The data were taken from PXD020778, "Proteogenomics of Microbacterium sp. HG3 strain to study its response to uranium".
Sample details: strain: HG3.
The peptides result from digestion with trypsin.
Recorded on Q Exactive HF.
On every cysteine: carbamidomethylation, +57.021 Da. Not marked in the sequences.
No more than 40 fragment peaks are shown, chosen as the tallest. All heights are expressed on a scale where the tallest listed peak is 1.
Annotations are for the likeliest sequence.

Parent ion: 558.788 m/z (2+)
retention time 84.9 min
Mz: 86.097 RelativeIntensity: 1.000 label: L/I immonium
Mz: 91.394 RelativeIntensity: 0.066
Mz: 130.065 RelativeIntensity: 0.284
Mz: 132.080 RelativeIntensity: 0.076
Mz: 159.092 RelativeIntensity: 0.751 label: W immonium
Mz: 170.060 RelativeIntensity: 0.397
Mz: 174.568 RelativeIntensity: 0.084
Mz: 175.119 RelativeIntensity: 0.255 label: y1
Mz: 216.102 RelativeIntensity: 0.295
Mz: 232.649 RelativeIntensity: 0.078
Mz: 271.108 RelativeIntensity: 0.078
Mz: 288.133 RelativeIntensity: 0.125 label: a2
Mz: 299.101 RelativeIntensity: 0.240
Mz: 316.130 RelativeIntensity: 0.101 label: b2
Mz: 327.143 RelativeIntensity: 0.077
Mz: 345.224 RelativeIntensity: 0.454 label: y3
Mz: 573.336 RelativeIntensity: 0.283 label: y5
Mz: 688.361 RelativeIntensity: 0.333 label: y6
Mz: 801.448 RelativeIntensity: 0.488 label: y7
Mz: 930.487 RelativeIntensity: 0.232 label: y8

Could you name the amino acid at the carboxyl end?
Arginine, i.e. R.

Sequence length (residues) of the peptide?
The peptide is 9 residues long.

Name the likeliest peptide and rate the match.
WELDLDGIR (99%)

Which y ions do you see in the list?
y1, y3, y5, y6, y7 and y8.